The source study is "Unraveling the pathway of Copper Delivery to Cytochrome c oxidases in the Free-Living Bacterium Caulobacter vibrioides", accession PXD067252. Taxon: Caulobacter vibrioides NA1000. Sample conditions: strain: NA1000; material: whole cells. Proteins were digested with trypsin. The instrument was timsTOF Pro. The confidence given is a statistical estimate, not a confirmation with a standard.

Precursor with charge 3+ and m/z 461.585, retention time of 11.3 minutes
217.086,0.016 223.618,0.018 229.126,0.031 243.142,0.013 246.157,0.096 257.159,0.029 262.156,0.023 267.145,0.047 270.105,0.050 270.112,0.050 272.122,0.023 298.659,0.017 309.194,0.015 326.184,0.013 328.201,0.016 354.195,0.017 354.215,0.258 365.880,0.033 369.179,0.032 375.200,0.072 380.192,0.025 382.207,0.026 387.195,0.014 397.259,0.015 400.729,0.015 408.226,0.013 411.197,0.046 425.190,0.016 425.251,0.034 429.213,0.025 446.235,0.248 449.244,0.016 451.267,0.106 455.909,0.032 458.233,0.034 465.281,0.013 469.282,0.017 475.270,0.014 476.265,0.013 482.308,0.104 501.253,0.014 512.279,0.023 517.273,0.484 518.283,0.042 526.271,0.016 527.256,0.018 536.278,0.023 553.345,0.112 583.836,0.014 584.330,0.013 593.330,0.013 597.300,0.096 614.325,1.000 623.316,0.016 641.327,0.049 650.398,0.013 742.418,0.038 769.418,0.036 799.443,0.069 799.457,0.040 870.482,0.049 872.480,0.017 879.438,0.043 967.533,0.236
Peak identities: b2 217.086; y4++ 223.618; y2-NH3 229.126; y2 246.157; internal-AGK 257.159; b3-H2O 270.112; internal-AAE 272.122; y6-H2O++ 298.659; internal-KPAG 354.215; y11+++ 365.880; internal-PAAE 369.179; y3 375.200; y4-NH3 429.213; y4 446.235; internal-PAGKP 451.267; parent-NH3+++ 455.909; y10-H2O++ 475.270; y5 517.273; y12++ 583.836; y6-NH3 597.300; y6 614.325; b7-H2O 623.316; b7 641.327; y7 742.418; b8 769.418; y8 799.443; y9 870.482; y10 967.533
Proposed sequence: DTAKPAGKPAAEAR
Reliability: 99%
Close rivals: n/a
PTMs: none
Matched intensity: 76%
Bonds covered: 11 of 13
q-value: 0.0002
Species: Caulobacter vibrioides
Measured neutral mass: 1381.733 Da
Cleavage: one end was not made by the enzyme
Order not fixed by the main ion series: D1-T2, A13-R14